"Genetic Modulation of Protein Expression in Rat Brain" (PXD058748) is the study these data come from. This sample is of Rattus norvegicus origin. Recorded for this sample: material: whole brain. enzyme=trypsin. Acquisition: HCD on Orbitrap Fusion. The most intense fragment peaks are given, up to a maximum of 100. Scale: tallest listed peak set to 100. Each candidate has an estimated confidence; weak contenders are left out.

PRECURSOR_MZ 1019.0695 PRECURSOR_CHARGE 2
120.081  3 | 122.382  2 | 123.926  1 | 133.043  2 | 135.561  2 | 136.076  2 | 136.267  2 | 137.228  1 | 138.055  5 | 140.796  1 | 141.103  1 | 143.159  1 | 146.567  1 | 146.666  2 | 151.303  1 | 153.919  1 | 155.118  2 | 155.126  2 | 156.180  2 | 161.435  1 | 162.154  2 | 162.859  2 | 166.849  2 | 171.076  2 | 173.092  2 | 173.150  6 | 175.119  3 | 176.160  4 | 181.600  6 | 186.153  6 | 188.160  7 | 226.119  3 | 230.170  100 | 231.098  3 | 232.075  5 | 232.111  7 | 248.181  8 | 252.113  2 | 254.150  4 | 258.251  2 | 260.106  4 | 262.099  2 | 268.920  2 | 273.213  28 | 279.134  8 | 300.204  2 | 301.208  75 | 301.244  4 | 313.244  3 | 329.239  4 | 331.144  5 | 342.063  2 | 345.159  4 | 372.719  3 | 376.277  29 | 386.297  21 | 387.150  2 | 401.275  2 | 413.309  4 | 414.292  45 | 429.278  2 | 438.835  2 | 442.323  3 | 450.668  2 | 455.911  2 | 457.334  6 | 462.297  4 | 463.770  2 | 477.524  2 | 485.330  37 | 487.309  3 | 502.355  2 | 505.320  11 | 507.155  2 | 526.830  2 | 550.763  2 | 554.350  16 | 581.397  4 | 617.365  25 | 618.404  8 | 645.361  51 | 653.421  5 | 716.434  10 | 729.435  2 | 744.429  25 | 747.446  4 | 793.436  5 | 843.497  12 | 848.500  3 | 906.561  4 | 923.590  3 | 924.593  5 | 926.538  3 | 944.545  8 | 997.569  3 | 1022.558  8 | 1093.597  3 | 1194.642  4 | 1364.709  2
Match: (+229.16)-AIAC(+57.02)VVTASSTELEK(+229.16)
Confidence: secure
Alternative assignments: none
PTMs: a TMT 6/10/11-plex tag on the N-terminus, carbamidomethylation on C4 and a TMT 6/10/11-plex tag on K15 | Theoretical neutral mass: 2036.1229 Da | Mass error: +0.7 ppm | Intensity explained: 74% | Precursor neutral mass: 2036.124 Da | Order not fixed by the main ion series: none
Peak identities: 133.043 -> imm(C(cam)), 173.092 -> int. TA, 230.170 -> intact tag, 231.098 -> int. TE, 232.075 -> int. AC(+57.02), 232.111 -> int. C(+57.02)V-CO, 260.106 -> int. C(+57.02)V, 273.213 -> a1, 301.208 -> b1, 331.144 -> int. AC(+57.02)V, 345.159 -> int. IAC(+57.02), 376.277 -> y1, 386.297 -> a2, 414.292 -> b2, 457.334 -> a3, 485.330 -> b3, 487.309 -> y2-H2O, 505.320 -> y2, 617.365 -> a4, 618.404 -> y3, 645.361 -> b4, 716.434 -> a5, 729.435 -> y4-H2O, 744.429 -> b5, 747.446 -> y4, 843.497 -> b6, 848.500 -> y5, 926.538 -> b7-H2O, 944.545 -> b7, 997.569 -> b8-H2O, 1022.558 -> y7, 1093.597 -> y8, 1194.642 -> y9